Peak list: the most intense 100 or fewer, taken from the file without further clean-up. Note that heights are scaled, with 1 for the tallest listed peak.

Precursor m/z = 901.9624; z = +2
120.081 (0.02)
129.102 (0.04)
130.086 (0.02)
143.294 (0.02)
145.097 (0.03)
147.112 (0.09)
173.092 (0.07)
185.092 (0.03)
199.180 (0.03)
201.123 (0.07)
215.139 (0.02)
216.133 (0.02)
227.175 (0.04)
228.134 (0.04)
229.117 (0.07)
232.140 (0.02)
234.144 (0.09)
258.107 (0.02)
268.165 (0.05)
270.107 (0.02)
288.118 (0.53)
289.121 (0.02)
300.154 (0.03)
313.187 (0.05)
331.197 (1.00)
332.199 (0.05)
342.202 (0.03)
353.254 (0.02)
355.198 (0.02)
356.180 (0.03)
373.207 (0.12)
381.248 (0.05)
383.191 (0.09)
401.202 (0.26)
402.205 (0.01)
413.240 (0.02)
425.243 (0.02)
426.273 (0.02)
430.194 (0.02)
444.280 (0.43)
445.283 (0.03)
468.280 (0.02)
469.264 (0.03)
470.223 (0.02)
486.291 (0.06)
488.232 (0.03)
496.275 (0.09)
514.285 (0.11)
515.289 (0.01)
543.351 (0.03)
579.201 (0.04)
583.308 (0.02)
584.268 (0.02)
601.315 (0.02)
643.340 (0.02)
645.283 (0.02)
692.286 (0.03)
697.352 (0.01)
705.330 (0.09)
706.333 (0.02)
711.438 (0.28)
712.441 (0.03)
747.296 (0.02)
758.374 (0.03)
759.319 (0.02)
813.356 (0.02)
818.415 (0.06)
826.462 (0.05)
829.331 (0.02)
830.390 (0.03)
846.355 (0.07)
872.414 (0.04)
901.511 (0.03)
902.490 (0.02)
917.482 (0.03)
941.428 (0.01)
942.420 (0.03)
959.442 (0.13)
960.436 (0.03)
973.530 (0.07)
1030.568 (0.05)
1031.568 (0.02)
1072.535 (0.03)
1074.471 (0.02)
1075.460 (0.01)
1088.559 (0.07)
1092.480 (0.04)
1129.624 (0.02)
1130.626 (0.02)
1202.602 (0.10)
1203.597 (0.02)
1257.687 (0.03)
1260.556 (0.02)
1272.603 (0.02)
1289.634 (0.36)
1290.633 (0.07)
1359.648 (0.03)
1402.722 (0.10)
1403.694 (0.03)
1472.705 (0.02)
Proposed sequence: TADLLSNDFDPAVIPSK
Probability: 99%
PTMs: none
Molecular formula: C80H127N19O28
Error: +0.3 ppm
Bonds covered: 14 of 16
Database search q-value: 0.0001
Interpreted peaks: imm(F) at 120.081; y_1-H2O at 129.102; y_1-NH3 at 130.086; a_2 at 145.097; y_1 at 147.112; b_2 at 173.092; internal PS at 185.092; internal LL-CO at 199.180; internal LS at 201.123; y_2-H2O at 216.133; internal LL at 227.175; internal DL at 229.117; y_2 at 234.144; internal PAV at 268.165; b_3-H2O at 270.107; b_3 at 288.118; b_3 iso1 at 289.121; internal ADL at 300.154; y_3-H2O at 313.187; y_3 at 331.197; y_3 iso1 at 332.199; internal DLL at 342.202; a_4 at 373.207; internal PAVI at 381.248; b_4-H2O at 383.191; b_4 at 401.202; b_4 iso1 at 402.205; internal ADLL at 413.240; y_4-H2O at 426.273; internal LSND at 430.194; y_4 at 444.280; y_4 iso1 at 445.283; a_5 at 486.291; b_5-H2O at 496.275; b_5 at 514.285; b_5 iso1 at 515.289; y_5 at 543.351; b_6-H2O at 583.308; b_6 at 601.315; b_7-H2O at 697.352; y_7 at 711.438; y_7 iso1 at 712.441; b_8-NH3 at 813.356; y_8 at 826.462; b_8 at 830.390; b_9-H2O at 959.442; y_9 at 973.530; b_10-H2O at 1074.471; b_10-NH3 at 1075.460; y_10 at 1088.559; b_10 at 1092.480; y_11 at 1202.602; y_11 iso1 at 1203.597; y_12-NH3 at 1272.603; y_12 at 1289.634; y_12 iso1 at 1290.633; b_13 at 1359.648; y_13 at 1402.722

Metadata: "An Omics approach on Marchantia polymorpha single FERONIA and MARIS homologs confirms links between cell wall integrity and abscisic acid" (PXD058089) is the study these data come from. The analysed material came from Marchantia polymorpha. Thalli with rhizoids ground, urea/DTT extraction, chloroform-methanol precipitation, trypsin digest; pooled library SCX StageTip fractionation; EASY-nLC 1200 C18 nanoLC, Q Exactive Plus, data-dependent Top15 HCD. Conditions of this sample: run type: fraction series; material: thallus with rhizoids; pooled conditions: Tak-1, Tak-2, Mpfer-1, Mpmri-1; extract: strong cation exchange fractionation; fraction: SCX fraction 5. Digestion: trypsin. Which instrument and fragmentation? Q Exactive Plus and HCD.